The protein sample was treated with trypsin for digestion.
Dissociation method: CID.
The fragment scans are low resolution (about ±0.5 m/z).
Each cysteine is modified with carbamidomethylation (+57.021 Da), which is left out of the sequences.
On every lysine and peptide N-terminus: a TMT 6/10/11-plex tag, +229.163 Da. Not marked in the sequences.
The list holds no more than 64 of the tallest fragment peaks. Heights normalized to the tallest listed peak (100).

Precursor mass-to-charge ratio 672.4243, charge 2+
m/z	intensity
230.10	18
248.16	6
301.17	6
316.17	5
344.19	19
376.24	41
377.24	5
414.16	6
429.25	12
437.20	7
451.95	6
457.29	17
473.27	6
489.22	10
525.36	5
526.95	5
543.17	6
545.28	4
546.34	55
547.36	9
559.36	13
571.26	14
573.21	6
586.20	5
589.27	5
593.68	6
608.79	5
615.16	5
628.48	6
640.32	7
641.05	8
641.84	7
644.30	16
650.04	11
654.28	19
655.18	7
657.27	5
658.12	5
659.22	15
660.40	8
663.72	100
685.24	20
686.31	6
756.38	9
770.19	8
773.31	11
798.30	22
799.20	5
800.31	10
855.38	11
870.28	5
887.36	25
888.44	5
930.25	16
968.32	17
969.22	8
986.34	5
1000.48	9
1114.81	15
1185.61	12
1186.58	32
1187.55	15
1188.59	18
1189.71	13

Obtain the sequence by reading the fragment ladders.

The precursor sits at m/z 672.4243 with charge 2+, so the neutral mass is 1342.834 Da.

The y ions, taken from the C-terminus, build up from water plus a proton (19.018):
y1 376.24: +357.22 = K(+229.16)
y2 489.22: +112.98 = L/I
y3 546.34: +57.12 = G
y4 659.22: +112.88 = L/I
y5 773.31: +114.09 = N
y6 887.36: +114.05 = N
y7 1000.48: +113.12 = L/I
Whole peptide (MH+) minus the last y ion: 343.36 = N with the terminal +229.16

With a proton (1.007) as the starting point, the b ladder from the N-terminus reads:
b1 344.19: +343.18 = N with the terminal +229.16
b2 457.29: +113.10 = L/I
b3 571.26: +113.97 = N
b4 685.24: +113.98 = N
b5 798.30: +113.06 = L/I
b6 855.38: +57.08 = G
b7 968.32: +112.94 = L/I
MH+ minus water minus the last b ion: 357.51 = K(+229.16)

The matching peptide is NINNIGIK; 1342.834 Da is its calculated mass. These steps cannot tell L from I.

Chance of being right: 0.99
Ion assignments: parent-H2O++ = 663.72, y3 = 546.34, y1 = 376.24, y6 = 887.36, b5 = 798.30, b4 = 685.24, b1 = 344.19, b7 = 968.32, b2 = 457.29, y4 = 659.22, b3 = 571.26, a2 = 429.25, y5 = 773.31, b6 = 855.38, y2 = 489.22, y5-NH3 = 756.38, y7 = 1000.48, y3 iso1 = 547.36, y4 iso1 = 660.40, b7 iso1 = 969.22, a3 = 543.17, b4 iso1 = 686.31, b5 iso1 = 799.20, a1 = 316.17, y6 iso1 = 888.44, y1 iso1 = 377.24, a4 = 657.27